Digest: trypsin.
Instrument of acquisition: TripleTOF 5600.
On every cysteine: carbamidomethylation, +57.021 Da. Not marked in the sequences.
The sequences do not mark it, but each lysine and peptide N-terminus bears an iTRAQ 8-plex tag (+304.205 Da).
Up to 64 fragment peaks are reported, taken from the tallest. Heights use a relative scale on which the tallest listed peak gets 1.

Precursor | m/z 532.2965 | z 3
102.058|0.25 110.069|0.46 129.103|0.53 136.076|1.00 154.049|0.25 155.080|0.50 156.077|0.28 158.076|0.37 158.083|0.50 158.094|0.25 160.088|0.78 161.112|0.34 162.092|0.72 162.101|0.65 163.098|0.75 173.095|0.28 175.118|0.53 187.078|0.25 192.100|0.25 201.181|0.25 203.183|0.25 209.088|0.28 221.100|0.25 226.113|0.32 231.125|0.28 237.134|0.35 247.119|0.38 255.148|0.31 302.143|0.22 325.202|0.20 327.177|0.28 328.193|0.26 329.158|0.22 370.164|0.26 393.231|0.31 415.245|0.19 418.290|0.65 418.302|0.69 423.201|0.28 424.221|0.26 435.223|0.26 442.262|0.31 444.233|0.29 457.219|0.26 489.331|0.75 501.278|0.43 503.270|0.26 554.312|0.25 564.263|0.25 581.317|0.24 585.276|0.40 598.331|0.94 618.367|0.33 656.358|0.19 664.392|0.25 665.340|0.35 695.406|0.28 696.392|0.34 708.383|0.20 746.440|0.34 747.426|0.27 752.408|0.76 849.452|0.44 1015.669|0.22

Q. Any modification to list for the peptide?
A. No, none to report.

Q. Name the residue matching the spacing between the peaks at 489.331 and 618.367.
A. The gap comes to 129.036. The residue that fits is glutamate (E), residue mass 129.043.

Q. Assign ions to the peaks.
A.
158.094: y1-NH3+
175.118: y1+
255.148: y2-NH3+
418.302: b1+
424.221: int(PPGAT)
489.331: b2+
501.278: y5+
598.331: y6+
618.367: b3+
746.440: b4+
752.408: y8+
849.452: y9+

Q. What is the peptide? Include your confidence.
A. LAEQPGPPGATPR (confident)